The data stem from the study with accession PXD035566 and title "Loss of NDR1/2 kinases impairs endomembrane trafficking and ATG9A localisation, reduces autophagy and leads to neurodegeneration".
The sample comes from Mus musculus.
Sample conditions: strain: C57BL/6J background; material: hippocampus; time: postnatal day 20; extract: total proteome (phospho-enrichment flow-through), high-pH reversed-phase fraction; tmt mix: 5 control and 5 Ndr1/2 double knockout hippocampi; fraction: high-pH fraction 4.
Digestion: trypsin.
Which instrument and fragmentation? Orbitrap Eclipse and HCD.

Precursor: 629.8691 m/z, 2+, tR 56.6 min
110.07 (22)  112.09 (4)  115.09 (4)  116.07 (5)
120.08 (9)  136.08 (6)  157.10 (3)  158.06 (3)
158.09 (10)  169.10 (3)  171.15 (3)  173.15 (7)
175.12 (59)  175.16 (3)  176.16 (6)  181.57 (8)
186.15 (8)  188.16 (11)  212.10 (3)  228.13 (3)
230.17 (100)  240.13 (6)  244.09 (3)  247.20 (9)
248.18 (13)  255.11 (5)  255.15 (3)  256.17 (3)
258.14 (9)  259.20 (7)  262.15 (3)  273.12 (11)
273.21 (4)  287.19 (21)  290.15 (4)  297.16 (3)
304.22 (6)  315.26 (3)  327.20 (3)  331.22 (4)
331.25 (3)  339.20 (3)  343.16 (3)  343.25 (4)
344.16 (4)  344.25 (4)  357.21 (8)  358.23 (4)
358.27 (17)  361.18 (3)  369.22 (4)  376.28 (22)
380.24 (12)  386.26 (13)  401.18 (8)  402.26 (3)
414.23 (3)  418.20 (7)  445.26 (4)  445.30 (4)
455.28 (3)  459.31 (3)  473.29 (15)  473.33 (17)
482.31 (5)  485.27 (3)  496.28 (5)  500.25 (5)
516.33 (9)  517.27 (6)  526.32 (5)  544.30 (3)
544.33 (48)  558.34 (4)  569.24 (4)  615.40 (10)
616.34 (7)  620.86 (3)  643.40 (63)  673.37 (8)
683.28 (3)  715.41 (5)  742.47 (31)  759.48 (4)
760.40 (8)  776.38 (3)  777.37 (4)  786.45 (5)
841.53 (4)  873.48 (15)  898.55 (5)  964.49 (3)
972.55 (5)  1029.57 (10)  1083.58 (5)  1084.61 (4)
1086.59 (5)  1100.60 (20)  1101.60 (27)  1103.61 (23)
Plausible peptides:
1) [TMT6plex]-GVSAVVVGADR - very high
Precursor mass error: -0.6 ppm
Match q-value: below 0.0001
Species: Mus musculus
Order taken from the database: none
Explained peaks:
* 112.09 = imm. R-17
* 157.10 = internal VG
* 158.09 = y1-17
* 175.12 = y1
* 228.13 = internal VGA
* 230.17 = whole tag
* 240.13 = internal VSA-18
* 244.09 = internal GAD
* 256.17 = internal VVG
* 258.14 = internal VSA
* 259.20 = a1
* 273.12 = y2-17
* 287.19 = b1
* 290.15 = y2
* 327.20 = internal VVGA
* 343.16 = internal VGAD
* 344.16 = y3-17
* 357.21 = internal VSAV
* 358.27 = a2
* 361.18 = y3
* 386.26 = b2
* 401.18 = y4-17
* 418.20 = y4
* 445.30 = a3
* 455.28 = b3-18
* 473.29 = b3
* 500.25 = y5-17
* 516.33 = a4
* 517.27 = y5
* 526.32 = b4-18
* 544.33 = b4
* 615.40 = a5
* 616.34 = y6
* 620.86 = prec-18^2
* 643.40 = b5
* 715.41 = y7
* 742.47 = b6
* 786.45 = y8
* 841.53 = b7
* 873.48 = y9
* 898.55 = b8
* 972.55 = y10
* 1084.61 = b10